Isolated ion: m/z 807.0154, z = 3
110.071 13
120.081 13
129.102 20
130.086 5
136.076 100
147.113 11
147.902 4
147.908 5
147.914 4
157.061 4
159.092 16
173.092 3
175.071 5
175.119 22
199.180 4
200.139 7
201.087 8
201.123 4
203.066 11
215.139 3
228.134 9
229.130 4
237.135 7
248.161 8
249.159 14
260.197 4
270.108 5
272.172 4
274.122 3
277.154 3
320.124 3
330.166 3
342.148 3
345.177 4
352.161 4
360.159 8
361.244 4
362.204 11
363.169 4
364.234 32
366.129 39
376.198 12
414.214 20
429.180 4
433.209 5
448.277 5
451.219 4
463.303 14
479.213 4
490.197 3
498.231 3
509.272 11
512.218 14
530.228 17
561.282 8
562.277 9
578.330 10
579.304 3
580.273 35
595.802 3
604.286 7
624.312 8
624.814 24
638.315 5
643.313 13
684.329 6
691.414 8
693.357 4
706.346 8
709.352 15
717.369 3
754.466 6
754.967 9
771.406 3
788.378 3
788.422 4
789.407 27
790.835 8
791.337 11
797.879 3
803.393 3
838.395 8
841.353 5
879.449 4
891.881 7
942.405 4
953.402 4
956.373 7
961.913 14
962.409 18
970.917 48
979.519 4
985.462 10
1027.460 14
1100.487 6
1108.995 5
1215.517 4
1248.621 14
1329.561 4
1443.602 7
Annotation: 147.113 [y(1)], 248.161 [y(2)], 362.204 [y(3)], 509.272 [y(4)], 638.315 [y(5)], 709.352 [y(6)], 838.395 [y(7)], 985.462 [y(8)], 1100.487 [y(9)], 1215.517 [y(10)], 1329.561 [y(11)], 1443.602 [y(12)], 790.835 [y(13)++], 841.353 [y(14)++], 891.881 [y(15)++], 942.405 [y(16)++], 970.917 [y(17)++], 1027.460 [y(18)++], 1108.995 [y(19)++], 203.066 [b(2)], 366.129 [b(3)], 479.213 [b(4)], 129.102 [y(1)-H2O], 130.086 [y(1)-NH3], 345.177 [y(3)-NH3], 173.092 [y(3)-NH3++], 961.913 [y(17)-H2O++], 962.409 [y(17)-NH3++], 175.071 [a(2)], 451.219 [a(4)], 201.087 [int. EA], 249.159 [int. YI-CO], 277.154 [int. YI], 363.169 [int. FNT], 110.071 [immonium H], 120.081 [immonium F], 136.076 [immonium Y], 791.337 [y(13)++ 13C]
Peptide call: SDYIGTTTHNNDDFEAEFNTK
Estimated confidence: 0.99
Elemental formula: C103H147N27O41; Calculated monoisotopic mass: 2418.0248 Da; Mass error: -0.2 ppm; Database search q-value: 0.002; Observed mass: 2418.024 Da

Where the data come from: The study covers Sulfurospirillum multivorans and Sulfurospirillum cavolei NBRC 109482. Sample details: material: cells; extract: crude extract, short SDS gel cleanup. enzyme=trypsin. Fragmentation was carried out by HCD, with Orbitrap Fusion as the instrument.